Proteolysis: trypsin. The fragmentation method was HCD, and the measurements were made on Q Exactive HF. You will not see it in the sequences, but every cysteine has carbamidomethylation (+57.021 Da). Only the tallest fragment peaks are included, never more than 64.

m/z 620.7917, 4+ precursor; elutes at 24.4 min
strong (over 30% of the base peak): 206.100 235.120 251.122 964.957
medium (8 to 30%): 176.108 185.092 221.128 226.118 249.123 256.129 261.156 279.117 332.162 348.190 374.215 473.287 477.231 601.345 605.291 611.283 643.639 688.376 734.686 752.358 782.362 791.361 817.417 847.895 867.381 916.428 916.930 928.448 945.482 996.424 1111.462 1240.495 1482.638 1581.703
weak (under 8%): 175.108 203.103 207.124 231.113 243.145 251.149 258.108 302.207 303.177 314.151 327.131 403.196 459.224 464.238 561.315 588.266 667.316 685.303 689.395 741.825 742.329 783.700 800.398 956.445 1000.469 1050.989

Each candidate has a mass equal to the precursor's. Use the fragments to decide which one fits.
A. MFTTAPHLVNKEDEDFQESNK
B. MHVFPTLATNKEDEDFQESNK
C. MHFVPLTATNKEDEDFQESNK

A (MFTTAPHLVNKEDEDFQESNK). b and y ions matched to peaks: 24 for A, 12 for B and 12 for C.

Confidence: high, 99%
Marked peaks:
175.108 int TT-CO
185.092 int TT-H2O
203.103 int TT
207.124 int PH-CO
221.128 int FT-CO
231.113 int FT-H2O
235.120 int PH
243.145 y2-H2O
249.123 int FT
251.122 a2
251.149 int HL
258.108 int QE
261.156 y2
279.117 b2
348.190 y3
459.224 y4-H2O
477.231 y4
561.315 int PHLVN
588.266 y5-NH3
605.291 y5
611.283 y15^3
643.639 y16^3
667.316 y17^3
734.686 y19^3
741.825 y12^2
742.329 y12^2 13C
752.358 y6
782.362 y13-H2O^2
783.700 y20^3
791.361 y13^2
847.895 y14^2
867.381 y7
916.428 y15^2
916.930 y15^2 13C
956.445 y16-NH3^2
964.957 y16^2
996.424 y8
1000.469 y17^2
1050.989 y18^2
1111.462 y9
1240.495 y10
1482.638 y12
1581.703 y13
Probable co-eluting peptide: TAQDTLTSVQESQVAQR [z=3] - y2 303.177, y3 374.215, y4 473.287, y5 601.345, y6 688.376, y7 817.417